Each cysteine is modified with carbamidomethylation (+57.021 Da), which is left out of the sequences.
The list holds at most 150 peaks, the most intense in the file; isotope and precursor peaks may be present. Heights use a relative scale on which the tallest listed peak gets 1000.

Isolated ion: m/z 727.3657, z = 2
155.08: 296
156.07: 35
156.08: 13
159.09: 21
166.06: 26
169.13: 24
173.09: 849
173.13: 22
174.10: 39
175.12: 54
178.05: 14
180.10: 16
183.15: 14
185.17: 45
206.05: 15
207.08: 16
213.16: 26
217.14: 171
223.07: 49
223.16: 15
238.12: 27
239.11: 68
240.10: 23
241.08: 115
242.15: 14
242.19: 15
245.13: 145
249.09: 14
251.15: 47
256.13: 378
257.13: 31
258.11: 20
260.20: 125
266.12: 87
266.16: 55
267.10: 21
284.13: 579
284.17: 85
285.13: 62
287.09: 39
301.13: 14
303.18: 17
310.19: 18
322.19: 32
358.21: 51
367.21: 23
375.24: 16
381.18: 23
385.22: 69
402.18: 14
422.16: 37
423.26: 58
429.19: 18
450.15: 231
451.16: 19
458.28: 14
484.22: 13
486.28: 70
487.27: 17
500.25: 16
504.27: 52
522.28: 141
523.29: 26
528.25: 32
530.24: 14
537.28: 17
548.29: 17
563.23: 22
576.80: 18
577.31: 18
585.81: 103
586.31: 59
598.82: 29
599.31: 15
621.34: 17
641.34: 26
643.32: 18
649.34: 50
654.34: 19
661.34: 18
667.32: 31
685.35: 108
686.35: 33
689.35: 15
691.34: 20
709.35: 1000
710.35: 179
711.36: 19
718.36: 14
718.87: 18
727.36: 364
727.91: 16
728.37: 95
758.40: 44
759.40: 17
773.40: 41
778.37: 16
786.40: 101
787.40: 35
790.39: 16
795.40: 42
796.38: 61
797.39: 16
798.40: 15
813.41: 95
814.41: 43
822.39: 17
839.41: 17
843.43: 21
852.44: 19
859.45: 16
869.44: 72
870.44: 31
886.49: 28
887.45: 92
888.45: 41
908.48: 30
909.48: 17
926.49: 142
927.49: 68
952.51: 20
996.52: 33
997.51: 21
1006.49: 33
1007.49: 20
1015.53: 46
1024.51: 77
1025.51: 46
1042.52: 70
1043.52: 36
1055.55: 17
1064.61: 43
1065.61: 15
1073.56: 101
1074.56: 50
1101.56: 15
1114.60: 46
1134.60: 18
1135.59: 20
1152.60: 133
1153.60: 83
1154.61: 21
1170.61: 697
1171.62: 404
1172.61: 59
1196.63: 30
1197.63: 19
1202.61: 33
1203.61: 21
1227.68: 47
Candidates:
#1 [Delta:H(2)C(2)]-EQPFLQYHTHK (90%)
Modifications: an acetaldehyde adduct on the N-terminus
Calculated mass: 1452.7150 Da
Mass error: +1.3 ppm
Residues the ladder does not order: H10-K11
Peak labels: 1170.61 [y9] | 284.13 [b2] | 1171.62 [y9 isotope] | 256.13 [a2] | 926.49 [y7] | 522.28 [y4] | 1152.60 [y9-H2O] | 685.35 [y5] | 585.81 [y9 2+] | 786.40 [int PFLQYH] | 1073.56 [y8] | 813.41 [y6] | 266.12 [b2-H2O] | 284.17 [y2] | 1153.60 [y9-H2O isotope] | 486.28 [int QPFL] | 385.22 [y3] | 927.49 [y7 isotope] | 285.13 [b2 isotope] | 796.38 [y6-NH3] | 586.31 [y9 2+ isotope] | 1172.61 [y9 2nd isotope] | 266.16 [y2-H2O] | 504.27 [y4-H2O] | 358.21 [int PFL] | 1074.56 [y8 isotope] | 649.34 [int PFLQY] | 814.41 [y6 isotope] | 795.40 [y6-H2O] | 787.40 [int PFLQYH isotope] | 156.07 [b1] | 686.35 [y5 isotope] | 528.25 [b4] | 257.13 [a2 isotope] | 908.48 [y7-H2O] | 523.29 [y4 isotope] | 641.34 [b5] | 381.18 [b3] | 367.21 [y3-H2O] | 267.10 [b2-NH3] | 1154.61 [y9-H2O 2nd isotope] | 576.80 [y9-H2O 2+] | 577.31 [y9-H2O 2+ isotope] | 718.87 [p-H2O 2+ isotope] | 429.19 [int QYH] | 537.28 [y8 2+] | 1055.55 [y8-H2O] | 909.48 [y7-H2O isotope] | 487.27 [int QPFL isotope] | 500.25 [a4] | 797.39 [y6-NH3 isotope] | 798.40 [y6-NH3 2nd isotope] | 530.24 [int QYHT] | 402.18 [int YHT] | 718.36 [p-H2O 2+]

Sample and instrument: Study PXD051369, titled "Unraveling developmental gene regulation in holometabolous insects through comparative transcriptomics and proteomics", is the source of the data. Organism: Bombyx mori. Sample conditions: material: whole animal; time: egg, freshly laid (white); stage: egg. The proteins had been digested by trypsin. The peptide ions were fragmented by HCD; the mass spectrometer was Orbitrap Exploris 480.